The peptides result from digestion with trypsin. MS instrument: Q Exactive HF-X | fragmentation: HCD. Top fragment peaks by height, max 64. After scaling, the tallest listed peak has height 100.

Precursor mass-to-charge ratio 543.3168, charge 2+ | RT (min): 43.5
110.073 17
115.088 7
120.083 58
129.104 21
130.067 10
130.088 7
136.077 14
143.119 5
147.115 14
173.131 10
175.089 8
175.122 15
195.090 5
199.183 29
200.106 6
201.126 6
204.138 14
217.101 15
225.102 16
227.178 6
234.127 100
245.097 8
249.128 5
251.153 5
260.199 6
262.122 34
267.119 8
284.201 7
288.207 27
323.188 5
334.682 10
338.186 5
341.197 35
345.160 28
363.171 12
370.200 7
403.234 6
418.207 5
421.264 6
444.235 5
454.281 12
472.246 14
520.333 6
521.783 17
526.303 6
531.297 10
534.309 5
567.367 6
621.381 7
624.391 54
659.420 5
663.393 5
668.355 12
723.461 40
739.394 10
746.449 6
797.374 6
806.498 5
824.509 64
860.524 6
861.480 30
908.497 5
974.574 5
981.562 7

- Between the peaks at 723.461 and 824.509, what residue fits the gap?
  They sit 101.048 apart, and that matches threonine (T) (residue mass 101.048).

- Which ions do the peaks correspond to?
  Imm-H at 110.073 | Imm-F at 120.083 | y(1)-H2O at 129.104 | y(1)-NH3 at 130.088 | y(1) at 147.115 | int TV-CO at 173.131 | int HG at 195.090 | int LL-CO at 199.183 | int TV at 201.126 | y(2) at 204.138 | int LL at 227.178 | a(2) at 234.127 | b(2)-NH3 at 245.097 | int FT at 249.128 | int LH at 251.153 | b(2) at 262.122 | int GLL at 284.201 | y(3)-H2O at 323.188 | y(3) at 341.197 | b(3)-H2O at 345.160 | b(3) at 363.171 | int GLLH at 421.264 | y(4) at 454.281 | prec-H2O(2+) at 534.309 | y(5) at 567.367 | y(6) at 624.391 | y(7) at 723.461 | y(8)-H2O at 806.498 | y(8) at 824.509

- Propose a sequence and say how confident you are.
  - NFTVGLLHGK | 99%

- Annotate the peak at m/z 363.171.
  That's b(3) at m/z 363.171, in other words the first 3 residues (NFT), charge 1+.